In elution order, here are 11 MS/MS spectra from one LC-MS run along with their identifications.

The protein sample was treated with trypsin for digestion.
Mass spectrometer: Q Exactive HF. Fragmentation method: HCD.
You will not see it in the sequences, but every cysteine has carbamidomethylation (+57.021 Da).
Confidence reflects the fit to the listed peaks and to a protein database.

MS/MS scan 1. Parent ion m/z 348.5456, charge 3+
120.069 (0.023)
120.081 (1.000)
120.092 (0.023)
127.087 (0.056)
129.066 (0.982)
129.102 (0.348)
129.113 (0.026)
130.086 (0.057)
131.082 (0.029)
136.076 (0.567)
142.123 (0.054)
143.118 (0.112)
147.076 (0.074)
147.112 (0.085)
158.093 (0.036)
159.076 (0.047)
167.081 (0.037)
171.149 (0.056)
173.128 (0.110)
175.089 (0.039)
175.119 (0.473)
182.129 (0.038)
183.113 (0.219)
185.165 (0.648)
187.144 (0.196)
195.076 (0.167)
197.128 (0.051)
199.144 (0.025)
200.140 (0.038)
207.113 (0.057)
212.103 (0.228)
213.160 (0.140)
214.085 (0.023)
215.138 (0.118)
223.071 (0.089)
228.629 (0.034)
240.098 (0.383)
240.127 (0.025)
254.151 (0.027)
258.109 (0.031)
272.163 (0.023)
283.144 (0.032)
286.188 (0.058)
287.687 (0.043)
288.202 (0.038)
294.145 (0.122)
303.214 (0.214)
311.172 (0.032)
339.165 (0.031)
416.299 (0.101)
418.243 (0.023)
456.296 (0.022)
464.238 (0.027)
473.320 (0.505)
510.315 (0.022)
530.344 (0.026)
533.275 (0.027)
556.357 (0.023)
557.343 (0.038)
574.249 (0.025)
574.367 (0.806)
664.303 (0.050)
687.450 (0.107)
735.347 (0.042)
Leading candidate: EQVITGIKR
Certainty: 0.99
Modifications: none | Formula: C45H82N14O14
Identified fragments: y1 +R = 175.119, y2 +K = 303.214, y3 +I = 416.299, y4 +G = 473.320, y5 +T = 574.367, y5 2+ = 287.687, y6 +I = 687.450, b2 +EQ = 258.109, y1-NH3 = 158.093, y2-NH3 = 286.188, y3-NH3 2+ = 200.140, y4-NH3 = 456.296, y5-H2O = 556.357, y5-NH3 = 557.343, b2-H2O = 240.098, b3-H2O = 339.165, int ITG-H2O = 254.151, int ITG = 272.163, imm. R = 129.113

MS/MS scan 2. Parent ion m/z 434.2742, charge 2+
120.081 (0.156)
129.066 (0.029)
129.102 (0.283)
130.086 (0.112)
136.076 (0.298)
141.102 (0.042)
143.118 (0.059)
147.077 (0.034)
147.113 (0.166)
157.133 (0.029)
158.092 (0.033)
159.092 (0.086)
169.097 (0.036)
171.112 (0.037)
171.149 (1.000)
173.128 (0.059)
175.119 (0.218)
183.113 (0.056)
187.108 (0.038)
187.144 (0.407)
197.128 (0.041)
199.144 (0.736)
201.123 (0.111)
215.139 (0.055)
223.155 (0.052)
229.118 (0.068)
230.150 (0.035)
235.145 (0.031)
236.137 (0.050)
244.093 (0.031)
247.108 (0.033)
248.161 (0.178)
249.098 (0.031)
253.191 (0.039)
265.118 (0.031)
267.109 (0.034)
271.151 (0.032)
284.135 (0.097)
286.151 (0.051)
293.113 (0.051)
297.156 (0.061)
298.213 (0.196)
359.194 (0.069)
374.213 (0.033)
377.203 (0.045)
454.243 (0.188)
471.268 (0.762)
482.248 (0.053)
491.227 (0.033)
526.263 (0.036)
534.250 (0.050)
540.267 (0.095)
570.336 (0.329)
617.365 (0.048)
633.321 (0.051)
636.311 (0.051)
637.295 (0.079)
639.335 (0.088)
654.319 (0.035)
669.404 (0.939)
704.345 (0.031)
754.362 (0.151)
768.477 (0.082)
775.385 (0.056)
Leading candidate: VVVVPAQR
Certainty: 0.99
Modifications: none | Formula: C39H70N12O10
Identified fragments: y1 +R = 175.119, y3 +AQ = 374.213, y4 +P = 471.268, y4 2+ = 236.137, y5 +V = 570.336, y6 +V = 669.404, y7 +V = 768.477, b2 +VV = 199.144, b3 +V = 298.213, y1-NH3 = 158.092, y2-NH3 = 286.151, y4-NH3 = 454.243, a2 = 171.149, int PA-CO = 141.102, int PA = 169.097, int VP = 197.128, int PAQ = 297.156

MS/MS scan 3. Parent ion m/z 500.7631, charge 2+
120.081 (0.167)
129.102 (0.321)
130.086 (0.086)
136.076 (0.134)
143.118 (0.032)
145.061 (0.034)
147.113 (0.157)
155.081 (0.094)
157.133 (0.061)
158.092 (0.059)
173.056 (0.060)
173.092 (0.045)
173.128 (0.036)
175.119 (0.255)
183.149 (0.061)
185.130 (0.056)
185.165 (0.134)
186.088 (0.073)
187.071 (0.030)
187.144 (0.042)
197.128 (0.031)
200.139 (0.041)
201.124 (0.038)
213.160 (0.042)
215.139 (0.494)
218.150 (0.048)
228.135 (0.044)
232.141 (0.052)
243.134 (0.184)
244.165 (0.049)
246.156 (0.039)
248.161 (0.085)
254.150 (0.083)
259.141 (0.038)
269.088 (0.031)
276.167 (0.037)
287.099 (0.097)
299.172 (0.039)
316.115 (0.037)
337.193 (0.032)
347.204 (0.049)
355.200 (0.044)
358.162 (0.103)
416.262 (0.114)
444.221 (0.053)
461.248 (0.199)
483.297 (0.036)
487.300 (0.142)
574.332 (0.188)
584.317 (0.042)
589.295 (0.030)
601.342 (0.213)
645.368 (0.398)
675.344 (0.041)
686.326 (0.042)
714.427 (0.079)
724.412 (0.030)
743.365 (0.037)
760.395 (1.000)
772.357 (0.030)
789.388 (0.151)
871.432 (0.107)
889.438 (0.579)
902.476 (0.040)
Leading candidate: DGNLNAGLAR
Certainty: 0.99
Modifications: none | Formula: C40H69N15O15
Identified fragments: y1 +R = 175.119, y2 +A = 246.156, y4 +GL = 416.262, y5 +A = 487.300, y6 +N = 601.342, y7 +L = 714.427, b2 +DG = 173.056, b3 +N = 287.099, y1-NH3 = 158.092, y6-NH3 = 584.317, b3-H2O = 269.088, a2 = 145.061

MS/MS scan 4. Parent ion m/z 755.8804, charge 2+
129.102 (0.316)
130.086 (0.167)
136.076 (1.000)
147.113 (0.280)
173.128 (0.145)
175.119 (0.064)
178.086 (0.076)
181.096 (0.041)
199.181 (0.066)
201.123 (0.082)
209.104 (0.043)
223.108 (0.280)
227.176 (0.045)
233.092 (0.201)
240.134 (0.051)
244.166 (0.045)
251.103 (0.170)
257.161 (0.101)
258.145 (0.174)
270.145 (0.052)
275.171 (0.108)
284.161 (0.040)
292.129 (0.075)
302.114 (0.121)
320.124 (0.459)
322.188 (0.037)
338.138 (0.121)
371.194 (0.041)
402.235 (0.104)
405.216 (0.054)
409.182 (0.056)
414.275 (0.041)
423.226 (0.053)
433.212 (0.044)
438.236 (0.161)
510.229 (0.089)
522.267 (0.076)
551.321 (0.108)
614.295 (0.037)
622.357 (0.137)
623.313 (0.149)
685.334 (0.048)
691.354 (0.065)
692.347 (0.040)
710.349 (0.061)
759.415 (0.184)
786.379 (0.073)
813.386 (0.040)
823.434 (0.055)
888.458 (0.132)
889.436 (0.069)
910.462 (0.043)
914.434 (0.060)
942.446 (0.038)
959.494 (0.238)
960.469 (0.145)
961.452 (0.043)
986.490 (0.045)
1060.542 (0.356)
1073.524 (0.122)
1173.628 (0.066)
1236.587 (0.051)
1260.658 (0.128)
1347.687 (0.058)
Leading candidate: YSSLTAEHALYQK
Certainty: 0.99
Modifications: none | Formula: C68H103N17O22
Identified fragments: y1 +K = 147.113, y2 +Q = 275.171, y3 +Y = 438.236, y4 +L = 551.321, y5 +A = 622.357, y6 +H = 759.415, y7 +E = 888.458, y8 +A = 959.494, y9 +T = 1060.542, y10 +L = 1173.628, y11 +S = 1260.658, y12 +S = 1347.687, b2 +YS = 251.103, b3 +S = 338.138, b10 = 1073.524, b11 +Y = 1236.587, y1-H2O = 129.102, y1-NH3 = 130.086, y2-H2O = 257.161, y2-NH3 = 258.145, y9-NH3 2+ = 522.267, b2-H2O = 233.092, b3-H2O = 320.124, b4-H2O = 433.212, a2 = 223.108, int SL-CO = 173.128, int SL = 201.123, int HA = 209.104, int YQ = 292.129, int HAL = 322.188, int LYQ = 405.216, int AEHA = 409.182, imm. Y = 136.076

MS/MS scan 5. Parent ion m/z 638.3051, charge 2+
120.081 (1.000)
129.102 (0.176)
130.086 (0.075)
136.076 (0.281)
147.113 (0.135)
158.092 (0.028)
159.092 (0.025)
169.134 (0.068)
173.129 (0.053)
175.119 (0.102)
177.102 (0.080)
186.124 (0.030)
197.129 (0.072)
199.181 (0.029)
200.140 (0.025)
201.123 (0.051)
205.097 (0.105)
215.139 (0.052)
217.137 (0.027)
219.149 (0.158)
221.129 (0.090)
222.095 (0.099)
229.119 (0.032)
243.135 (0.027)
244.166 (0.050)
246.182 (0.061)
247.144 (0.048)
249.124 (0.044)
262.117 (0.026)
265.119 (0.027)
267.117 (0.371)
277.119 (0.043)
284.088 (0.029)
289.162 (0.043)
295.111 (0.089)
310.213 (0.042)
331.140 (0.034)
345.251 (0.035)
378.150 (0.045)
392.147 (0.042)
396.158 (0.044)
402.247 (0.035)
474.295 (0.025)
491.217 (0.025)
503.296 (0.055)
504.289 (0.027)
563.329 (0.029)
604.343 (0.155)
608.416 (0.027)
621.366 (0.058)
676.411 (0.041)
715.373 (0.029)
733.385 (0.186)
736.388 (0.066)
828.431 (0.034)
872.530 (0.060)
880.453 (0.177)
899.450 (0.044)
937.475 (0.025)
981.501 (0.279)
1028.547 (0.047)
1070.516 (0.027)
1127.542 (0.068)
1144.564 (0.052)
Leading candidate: MYTFETTLGGR
Certainty: 0.99
Modifications: none | Formula: C56H86N14O18S
Identified fragments: y1 +R = 175.119, y3 +GG = 289.162, y4 +L = 402.247, y5 +T = 503.296, y6 +T = 604.343, y7 +E = 733.385, y8 +F = 880.453, y9 +T = 981.501, y10 +Y = 1144.564, b2 +MY = 295.111, b3 +T = 396.158, y1-NH3 = 158.092, y7-H2O = 715.373, y10-NH3 = 1127.542, b3-H2O = 378.150, a2 = 267.117, int TL-H2O = 197.129, int TL = 215.139, int TF-CO = 221.129, int TF = 249.124, int YT = 265.119, int FE = 277.119, imm. F = 120.081, imm. Y = 136.076

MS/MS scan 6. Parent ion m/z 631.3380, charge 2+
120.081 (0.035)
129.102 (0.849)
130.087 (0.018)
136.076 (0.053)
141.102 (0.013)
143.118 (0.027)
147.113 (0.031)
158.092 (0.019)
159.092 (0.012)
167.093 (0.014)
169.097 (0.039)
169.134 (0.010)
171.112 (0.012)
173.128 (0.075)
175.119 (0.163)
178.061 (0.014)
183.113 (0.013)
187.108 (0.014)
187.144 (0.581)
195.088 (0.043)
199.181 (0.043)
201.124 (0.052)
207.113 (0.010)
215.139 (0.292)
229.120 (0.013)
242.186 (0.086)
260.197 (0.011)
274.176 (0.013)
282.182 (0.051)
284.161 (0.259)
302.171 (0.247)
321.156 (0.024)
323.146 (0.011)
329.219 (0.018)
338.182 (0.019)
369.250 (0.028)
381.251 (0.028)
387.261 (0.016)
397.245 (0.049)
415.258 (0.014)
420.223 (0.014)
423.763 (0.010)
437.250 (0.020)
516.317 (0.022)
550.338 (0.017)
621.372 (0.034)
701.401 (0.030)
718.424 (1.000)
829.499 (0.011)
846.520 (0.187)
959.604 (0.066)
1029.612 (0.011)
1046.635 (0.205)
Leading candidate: GHQLAFGSFGIK
Certainty: 0.90
Modifications: none | Formula: C59H88N16O15
Identified fragments: y1 +K = 147.113, y2 +I = 260.197, b2 +GH = 195.088, b3 +Q = 323.146, y1-H2O = 129.102, y1-NH3 = 130.087, y2-H2O = 242.186, a2 = 167.093, imm. F = 120.081

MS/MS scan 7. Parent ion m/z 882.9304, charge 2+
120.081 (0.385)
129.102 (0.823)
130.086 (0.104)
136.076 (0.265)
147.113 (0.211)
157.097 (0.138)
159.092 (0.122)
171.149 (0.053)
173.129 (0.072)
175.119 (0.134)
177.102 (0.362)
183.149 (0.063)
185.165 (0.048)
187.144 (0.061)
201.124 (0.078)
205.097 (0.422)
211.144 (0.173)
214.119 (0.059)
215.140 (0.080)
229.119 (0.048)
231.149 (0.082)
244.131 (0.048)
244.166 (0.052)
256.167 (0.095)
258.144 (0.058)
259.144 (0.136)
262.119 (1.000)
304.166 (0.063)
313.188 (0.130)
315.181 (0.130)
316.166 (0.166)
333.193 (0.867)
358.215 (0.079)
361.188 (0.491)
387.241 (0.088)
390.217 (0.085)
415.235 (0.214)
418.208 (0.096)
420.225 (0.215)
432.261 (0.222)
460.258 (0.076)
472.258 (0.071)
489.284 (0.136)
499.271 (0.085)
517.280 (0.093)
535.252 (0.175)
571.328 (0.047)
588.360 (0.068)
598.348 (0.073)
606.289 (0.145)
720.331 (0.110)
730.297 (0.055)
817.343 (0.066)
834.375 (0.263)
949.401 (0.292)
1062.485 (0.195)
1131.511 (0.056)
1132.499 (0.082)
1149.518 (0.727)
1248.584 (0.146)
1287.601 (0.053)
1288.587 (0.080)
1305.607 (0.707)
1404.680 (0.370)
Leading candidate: GFGVVGVSLDNNADSWK
Certainty: 0.99
Modifications: none | Formula: C78H117N21O26
Identified fragments: y1 +K = 147.113, y2 +W = 333.193, y3 +S = 420.225, y4 +D = 535.252, y5 +A = 606.289, y6 +N = 720.331, y7 +N = 834.375, y8 +D = 949.401, y9 +L = 1062.485, y10 +S = 1149.518, y11 +V = 1248.584, y12 +G = 1305.607, y13 +V = 1404.680, b2 +GF = 205.097, b3 +G = 262.119, b4 +V = 361.188, b5 +V = 460.258, b6 +G = 517.280, y1-H2O = 129.102, y1-NH3 = 130.086, y2-H2O = 315.181, y2-NH3 = 316.166, y7-NH3 = 817.343, y10-H2O = 1131.511, y10-NH3 = 1132.499, y12-H2O = 1287.601, y12-NH3 = 1288.587, b6-H2O = 499.271, a2 = 177.102, a5 = 432.261, a6 = 489.284, int GV = 157.097, int SL-CO = 173.129, int SL = 201.124, int LD = 229.119, int GVS = 244.131, int GVV = 256.167, int FGV = 304.166, int GVVG = 313.188, imm. F = 120.081, imm. W = 159.092

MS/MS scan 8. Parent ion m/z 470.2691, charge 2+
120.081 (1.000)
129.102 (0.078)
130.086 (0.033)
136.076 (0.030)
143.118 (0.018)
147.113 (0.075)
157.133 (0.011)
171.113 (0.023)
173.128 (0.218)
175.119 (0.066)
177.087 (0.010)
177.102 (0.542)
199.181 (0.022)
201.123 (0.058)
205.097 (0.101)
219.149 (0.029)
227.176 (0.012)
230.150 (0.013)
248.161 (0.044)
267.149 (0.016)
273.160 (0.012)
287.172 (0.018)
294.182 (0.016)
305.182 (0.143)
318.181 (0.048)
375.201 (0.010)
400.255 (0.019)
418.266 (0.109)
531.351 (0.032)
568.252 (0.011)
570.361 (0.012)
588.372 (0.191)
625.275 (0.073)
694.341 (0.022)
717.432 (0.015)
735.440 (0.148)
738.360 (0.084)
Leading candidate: GFFGIIGTK
Certainty: 0.99
Modifications: none | Formula: C46H70N10O11
Identified fragments: y1 +K = 147.113, y2 +T = 248.161, y3 +G = 305.182, y4 +I = 418.266, y5 +I = 531.351, y6 +G = 588.372, y7 +F = 735.440, b2 +GF = 205.097, y1-H2O = 129.102, y1-NH3 = 130.086, y2-H2O = 230.150, y3-H2O = 287.172, y4-H2O = 400.255, y4-NH3 2+ = 201.123, y6-H2O = 570.361, y7-H2O = 717.432, a2 = 177.102, int GI-CO = 143.118, int GI = 171.113, int II-CO = 199.181, int II = 227.176, int FGI = 318.181, imm. F = 120.081

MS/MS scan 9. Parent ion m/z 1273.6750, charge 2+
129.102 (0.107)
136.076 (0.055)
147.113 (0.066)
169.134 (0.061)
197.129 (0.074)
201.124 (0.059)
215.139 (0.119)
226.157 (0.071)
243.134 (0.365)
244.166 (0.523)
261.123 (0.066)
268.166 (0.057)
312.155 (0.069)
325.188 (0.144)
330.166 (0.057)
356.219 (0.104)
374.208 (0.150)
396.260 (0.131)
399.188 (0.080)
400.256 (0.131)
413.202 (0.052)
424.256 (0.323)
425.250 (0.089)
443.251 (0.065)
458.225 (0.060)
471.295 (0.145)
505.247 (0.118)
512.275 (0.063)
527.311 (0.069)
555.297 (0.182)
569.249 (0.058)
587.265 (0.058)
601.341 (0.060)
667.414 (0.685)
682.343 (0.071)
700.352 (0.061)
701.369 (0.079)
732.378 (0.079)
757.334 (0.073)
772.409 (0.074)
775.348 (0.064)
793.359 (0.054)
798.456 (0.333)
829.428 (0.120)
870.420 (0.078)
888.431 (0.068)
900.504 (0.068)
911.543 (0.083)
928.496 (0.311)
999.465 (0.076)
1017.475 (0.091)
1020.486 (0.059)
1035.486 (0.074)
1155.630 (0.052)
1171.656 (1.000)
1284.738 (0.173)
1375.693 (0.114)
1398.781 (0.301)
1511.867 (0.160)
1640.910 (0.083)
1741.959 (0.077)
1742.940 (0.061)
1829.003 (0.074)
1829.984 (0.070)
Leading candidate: IELSSSTSTEINLPYIMPVAGVPK
Certainty: 0.99
Modifications: none | Formula: C114H188N26O37S
Identified fragments: y1 +K = 147.113, y2 +P = 244.166, y4 +GV = 400.256, y5 +A = 471.295, y7 +PV = 667.414, y8 +M = 798.456, y9 +I = 911.543, y11 +PY = 1171.656, y12 +L = 1284.738, y13 +N = 1398.781, y14 +I = 1511.867, y15 +E = 1640.910, y16 +T = 1741.959, y17 +S = 1829.003, b2 +IE = 243.134, b3 +L = 356.219, b4 +S = 443.251, b10 = 1035.486, b13 +INL = 1375.693, y1-H2O = 129.102, y2-H2O = 226.157, b5-H2O = 512.275, b7-H2O = 700.352, b9-H2O = 888.431, b10-H2O = 1017.475, a2 = 215.139, int PV-CO = 169.134, int PV = 197.129, int LS = 201.124, int PY = 261.123, int PVA = 268.166, int ELS-H2O = 312.155, int NLP = 325.188, int ELS = 330.166, int LPY = 374.208, int PVAGV = 424.256, int TEIN = 458.225, int PYIM = 505.247, int PYIMPV = 701.369, imm. Y = 136.076

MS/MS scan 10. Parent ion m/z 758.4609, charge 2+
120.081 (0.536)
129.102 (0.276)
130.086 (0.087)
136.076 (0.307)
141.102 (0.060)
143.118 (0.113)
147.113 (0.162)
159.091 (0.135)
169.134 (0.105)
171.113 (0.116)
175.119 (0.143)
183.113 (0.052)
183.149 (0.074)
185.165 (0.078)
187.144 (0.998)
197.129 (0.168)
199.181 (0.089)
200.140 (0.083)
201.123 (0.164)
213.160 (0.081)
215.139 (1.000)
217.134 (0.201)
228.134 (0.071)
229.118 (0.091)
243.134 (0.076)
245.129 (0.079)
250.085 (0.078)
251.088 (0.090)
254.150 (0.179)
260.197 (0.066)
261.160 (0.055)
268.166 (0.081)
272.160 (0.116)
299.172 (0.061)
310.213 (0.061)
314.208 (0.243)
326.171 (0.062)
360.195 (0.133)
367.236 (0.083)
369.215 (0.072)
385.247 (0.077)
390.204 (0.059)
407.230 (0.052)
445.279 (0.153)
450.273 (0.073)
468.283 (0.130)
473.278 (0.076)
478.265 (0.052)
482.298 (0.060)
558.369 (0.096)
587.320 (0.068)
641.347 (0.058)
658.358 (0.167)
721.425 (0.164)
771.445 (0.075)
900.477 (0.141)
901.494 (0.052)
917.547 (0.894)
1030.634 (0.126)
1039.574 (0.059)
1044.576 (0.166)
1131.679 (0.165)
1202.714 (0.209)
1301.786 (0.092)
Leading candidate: TLVATLPVYLNALK
Certainty: 0.99
Modifications: none | Formula: C72H122N16O19
Identified fragments: y1 +K = 147.113, y2 +L = 260.197, y4 +NA = 445.279, y6 +YL = 721.425, y8 +PV = 917.547, y9 +L = 1030.634, y10 +T = 1131.679, y11 +A = 1202.714, y12 +V = 1301.786, b2 +TL = 215.139, b3 +V = 314.208, b4 +A = 385.247, y1-H2O = 129.102, y1-NH3 = 130.086, b2-H2O = 197.129, b4-H2O = 367.236, b5-H2O = 468.283, a2 = 187.144, int VA-CO = 143.118, int VA = 171.113, int LV-CO = 185.165, int LN-CO = 200.140, int LV = 213.160, int LN = 228.134, int VAT-H2O = 254.150, int VAT = 272.160, int LNA = 299.172, int LPV = 310.213, int PVY = 360.195, int LPVY = 473.278, int PVYLN = 587.320, int PVYLNA = 658.358, imm. Y = 136.076

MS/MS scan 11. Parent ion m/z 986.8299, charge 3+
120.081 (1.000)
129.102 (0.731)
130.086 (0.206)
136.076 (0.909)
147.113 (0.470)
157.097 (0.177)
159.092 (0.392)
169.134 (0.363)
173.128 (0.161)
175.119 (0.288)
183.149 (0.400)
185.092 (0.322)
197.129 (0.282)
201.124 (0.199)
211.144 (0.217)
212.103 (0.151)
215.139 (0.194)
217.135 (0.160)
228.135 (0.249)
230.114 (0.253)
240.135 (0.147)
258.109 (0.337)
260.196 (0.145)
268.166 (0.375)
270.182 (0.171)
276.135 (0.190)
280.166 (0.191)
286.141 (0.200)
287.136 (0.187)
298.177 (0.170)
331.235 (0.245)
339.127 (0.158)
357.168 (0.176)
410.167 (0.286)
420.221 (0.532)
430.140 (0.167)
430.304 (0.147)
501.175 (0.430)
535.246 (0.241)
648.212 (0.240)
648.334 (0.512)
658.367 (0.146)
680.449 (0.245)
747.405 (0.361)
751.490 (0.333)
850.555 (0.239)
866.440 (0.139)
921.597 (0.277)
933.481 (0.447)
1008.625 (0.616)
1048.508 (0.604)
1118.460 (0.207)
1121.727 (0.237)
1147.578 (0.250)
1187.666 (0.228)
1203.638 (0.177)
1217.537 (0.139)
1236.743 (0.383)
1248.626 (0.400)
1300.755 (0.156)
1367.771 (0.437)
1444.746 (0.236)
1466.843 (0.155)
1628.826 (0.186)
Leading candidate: QTGCAM[Oxidation]LAEASVQEVMDLSAVAHLVAIK
Certainty: 0.99
Modifications: oxidation on M6 | Formula: C125H212N34O42S3
Identified fragments: y1 +K = 147.113, y2 +I = 260.196, y3 +A = 331.235, y4 +V = 430.304, y6 +HL = 680.449, y7 +A = 751.490, y8 +V = 850.555, y9 +A = 921.597, y10 +S = 1008.625, y12 +DL = 1236.743, y13 +M = 1367.771, y14 +V = 1466.843, b2 +QT = 230.114, b3 +G = 287.136, y1-H2O = 129.102, y1-NH3 = 130.086, b2-H2O = 212.103, b4-NH3 = 430.140, b5-NH3 = 501.175, b6-NH3 = 648.212, b11-H2O = 1118.460, b12-H2O = 1217.537